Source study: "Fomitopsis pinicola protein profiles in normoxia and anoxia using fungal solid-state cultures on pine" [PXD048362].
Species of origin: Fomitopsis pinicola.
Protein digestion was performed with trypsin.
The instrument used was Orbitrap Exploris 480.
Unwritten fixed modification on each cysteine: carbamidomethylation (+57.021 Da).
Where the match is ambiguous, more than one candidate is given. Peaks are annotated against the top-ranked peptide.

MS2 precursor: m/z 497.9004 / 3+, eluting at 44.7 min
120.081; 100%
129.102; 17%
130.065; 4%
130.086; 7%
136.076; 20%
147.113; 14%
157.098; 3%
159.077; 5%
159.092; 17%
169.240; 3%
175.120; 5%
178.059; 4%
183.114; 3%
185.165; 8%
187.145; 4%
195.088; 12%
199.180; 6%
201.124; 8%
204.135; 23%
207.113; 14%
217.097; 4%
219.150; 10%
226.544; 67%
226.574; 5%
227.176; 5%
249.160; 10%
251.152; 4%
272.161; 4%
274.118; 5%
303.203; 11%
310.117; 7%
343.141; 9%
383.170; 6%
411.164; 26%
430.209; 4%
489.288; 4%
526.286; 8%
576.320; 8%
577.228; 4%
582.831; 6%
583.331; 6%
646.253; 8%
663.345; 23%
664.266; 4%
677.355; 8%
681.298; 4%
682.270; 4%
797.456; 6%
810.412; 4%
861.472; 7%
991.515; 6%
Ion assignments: y1 +K = 147.11, y2 +G = 204.14, y3 +V = 303.20, y4 +W = 489.29, y5 +S = 576.32, y6 +S = 663.35, y7 +F = 810.41, b2 +GH = 195.09, b3 +D = 310.12, b4 +T = 411.16, b7 +PSS = 682.27, y1-H2O = 129.10, y1-NH3 = 130.09, b6-H2O = 577.23, b7-H2O = 664.27, a4 = 383.17, internal-VG = 157.10, internal-SW = 274.12, internal-SWVG = 430.21, immonium F = 120.08, immonium W = 159.09
Peptide: GHDTPSSFSSWVGK
Conf.: 99%
Next best: nothing close
Chemical formula: C66H94N18O22; Calculated monoisotopic mass: 1490.6790 Da; Precursor error: +0.2 ppm; Bonds covered: 10 of 13